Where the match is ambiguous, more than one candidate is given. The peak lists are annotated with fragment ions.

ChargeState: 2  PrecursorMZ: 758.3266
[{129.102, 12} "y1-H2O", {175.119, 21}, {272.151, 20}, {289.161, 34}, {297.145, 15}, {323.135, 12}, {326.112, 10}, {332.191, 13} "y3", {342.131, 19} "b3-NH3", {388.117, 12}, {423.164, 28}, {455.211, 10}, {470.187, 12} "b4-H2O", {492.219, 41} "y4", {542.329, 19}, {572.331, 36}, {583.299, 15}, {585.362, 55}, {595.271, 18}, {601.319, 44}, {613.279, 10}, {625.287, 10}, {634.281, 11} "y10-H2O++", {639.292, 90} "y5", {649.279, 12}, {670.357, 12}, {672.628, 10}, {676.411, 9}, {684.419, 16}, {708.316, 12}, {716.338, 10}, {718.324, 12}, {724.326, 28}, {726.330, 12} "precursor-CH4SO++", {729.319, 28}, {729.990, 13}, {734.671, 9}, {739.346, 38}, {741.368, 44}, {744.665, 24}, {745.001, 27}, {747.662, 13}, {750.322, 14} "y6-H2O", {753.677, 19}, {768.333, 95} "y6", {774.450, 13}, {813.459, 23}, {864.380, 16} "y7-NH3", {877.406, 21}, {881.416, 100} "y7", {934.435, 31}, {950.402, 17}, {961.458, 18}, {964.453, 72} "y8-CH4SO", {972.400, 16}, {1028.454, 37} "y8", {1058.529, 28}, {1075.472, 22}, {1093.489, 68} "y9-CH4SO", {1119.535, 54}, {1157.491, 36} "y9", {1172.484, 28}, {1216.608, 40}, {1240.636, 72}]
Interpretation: ETQEM(+15.99)LEFC(+57.02)GQK 0.99
Modifications: oxidation on M5 and carbamidomethylation on C9 | Formula: C62H98N16O24S2 | Error: +0.3 ppm | Bond coverage: 7 of 11 | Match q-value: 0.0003 | Protein match: Enoyl reductase (ER) domain-containing protein (PPAR00522_LOCUS9525, A0A7S0UZI6) | Neutral mass: 1514.639 Da

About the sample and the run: Sampled organism(s): Polytomella sp. SAG 198.80. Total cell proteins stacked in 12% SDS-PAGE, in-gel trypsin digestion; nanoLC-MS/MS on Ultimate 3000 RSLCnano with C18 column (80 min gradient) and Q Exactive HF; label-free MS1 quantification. Sample conditions: strain: SAG 198.80; material: cells; medium: HBP medium with butyrate (1 gC/L); time: exponential growth phase. Proteins were cut into peptides with trypsin. MS instrument: Q Exactive HF.